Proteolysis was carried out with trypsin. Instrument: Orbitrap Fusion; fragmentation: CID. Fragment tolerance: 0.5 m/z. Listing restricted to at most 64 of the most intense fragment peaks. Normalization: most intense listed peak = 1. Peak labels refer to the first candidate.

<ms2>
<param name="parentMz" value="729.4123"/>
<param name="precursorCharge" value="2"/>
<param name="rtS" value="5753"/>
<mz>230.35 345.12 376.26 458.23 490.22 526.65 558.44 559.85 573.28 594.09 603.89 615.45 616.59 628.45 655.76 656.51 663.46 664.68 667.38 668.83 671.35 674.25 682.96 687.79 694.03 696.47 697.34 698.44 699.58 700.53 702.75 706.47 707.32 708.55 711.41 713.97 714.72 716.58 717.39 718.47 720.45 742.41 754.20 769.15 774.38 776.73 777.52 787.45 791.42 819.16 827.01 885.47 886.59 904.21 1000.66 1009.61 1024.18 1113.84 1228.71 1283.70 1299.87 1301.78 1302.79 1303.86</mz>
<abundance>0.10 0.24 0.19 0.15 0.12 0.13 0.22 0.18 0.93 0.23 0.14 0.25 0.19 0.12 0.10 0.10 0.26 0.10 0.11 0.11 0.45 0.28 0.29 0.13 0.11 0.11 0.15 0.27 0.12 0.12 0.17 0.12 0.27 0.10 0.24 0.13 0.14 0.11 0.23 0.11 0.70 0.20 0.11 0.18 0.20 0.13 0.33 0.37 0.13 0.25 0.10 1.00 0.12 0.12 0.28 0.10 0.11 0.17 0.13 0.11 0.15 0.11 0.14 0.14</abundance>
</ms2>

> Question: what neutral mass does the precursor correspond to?
It is 1456.810 Da, since (m/z − 1.00728) × 2 gives that value.

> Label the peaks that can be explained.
[(671.35, "y7"), (885.47, "y9"), (345.12, "b1"), (458.23, "b2"), (573.28, "b3"), (674.25, "b4"), (787.45, "b5"), (1283.70, "b11"), (720.45, "parent-H2O++"), (886.59, "y9 isotope")]

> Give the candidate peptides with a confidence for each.
1. (+229.16)-DIDTLPSVAAAR (prob. 0.99)

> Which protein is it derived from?
YgeY family selenium metabolism-linked hydrolase (PAPYR_7431, A0ABQ8UGZ3), residues 348 to 359.

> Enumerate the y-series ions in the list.
y7 and y9.